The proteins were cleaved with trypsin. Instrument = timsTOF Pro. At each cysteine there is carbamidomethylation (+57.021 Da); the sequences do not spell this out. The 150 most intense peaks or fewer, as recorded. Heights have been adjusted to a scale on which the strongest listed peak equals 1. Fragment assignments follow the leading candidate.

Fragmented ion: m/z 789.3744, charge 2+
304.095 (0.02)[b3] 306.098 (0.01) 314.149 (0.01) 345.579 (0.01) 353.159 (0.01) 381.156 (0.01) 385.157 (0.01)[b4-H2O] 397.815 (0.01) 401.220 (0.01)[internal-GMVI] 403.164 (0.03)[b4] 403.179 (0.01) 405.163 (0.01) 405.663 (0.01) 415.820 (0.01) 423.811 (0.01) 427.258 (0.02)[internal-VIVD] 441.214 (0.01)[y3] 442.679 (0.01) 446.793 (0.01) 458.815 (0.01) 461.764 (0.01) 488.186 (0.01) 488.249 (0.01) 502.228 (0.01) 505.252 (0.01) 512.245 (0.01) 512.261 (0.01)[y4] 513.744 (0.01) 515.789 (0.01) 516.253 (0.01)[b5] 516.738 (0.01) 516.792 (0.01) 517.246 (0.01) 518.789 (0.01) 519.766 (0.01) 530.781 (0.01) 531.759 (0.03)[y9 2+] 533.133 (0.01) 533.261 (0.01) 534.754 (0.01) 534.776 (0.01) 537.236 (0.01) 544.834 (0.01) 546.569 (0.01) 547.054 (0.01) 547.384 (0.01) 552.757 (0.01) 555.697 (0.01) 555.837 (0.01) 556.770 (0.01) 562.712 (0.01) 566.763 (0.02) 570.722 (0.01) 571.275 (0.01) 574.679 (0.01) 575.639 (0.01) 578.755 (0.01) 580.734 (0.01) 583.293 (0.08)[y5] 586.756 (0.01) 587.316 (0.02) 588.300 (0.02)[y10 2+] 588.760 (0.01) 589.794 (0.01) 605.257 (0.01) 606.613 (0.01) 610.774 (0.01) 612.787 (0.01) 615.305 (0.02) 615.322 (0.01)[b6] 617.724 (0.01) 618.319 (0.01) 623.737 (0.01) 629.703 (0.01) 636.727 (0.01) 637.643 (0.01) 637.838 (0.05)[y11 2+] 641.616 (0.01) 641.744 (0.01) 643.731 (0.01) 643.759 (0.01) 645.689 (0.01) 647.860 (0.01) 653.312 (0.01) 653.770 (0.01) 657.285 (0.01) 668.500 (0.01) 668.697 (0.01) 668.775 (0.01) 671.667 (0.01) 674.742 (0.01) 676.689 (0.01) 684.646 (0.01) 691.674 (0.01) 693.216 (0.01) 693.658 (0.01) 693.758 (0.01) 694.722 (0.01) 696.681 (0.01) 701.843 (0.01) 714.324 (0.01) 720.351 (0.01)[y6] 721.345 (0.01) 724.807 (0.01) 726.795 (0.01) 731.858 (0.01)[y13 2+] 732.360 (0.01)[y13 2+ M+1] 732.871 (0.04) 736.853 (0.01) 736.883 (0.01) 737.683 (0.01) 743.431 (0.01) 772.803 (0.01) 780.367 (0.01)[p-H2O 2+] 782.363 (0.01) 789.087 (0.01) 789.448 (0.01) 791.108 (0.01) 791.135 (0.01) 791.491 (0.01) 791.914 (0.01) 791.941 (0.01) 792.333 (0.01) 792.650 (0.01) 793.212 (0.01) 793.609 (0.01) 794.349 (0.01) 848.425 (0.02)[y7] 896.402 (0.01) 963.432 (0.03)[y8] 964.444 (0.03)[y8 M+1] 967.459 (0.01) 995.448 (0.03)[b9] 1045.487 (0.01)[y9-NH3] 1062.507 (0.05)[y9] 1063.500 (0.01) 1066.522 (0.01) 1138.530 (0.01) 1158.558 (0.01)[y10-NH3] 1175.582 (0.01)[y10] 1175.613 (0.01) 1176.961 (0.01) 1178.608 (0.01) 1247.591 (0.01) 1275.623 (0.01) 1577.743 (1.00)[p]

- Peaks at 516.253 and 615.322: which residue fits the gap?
  The residue mass of valine (V) is 99.068, which matches the gap of 99.069.

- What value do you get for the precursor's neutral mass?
  1576.734 Da, obtained as 2 × (m/z − 1.00728).

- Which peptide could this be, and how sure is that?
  {"DGMVIVDQHAAHER": "99%"}

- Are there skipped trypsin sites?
  There are none.

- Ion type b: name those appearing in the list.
  b3, b4, b5, b6 and b9.

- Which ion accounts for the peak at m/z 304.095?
  It is b3 at m/z 304.095: the first 3 residues (DGM), charge 1+.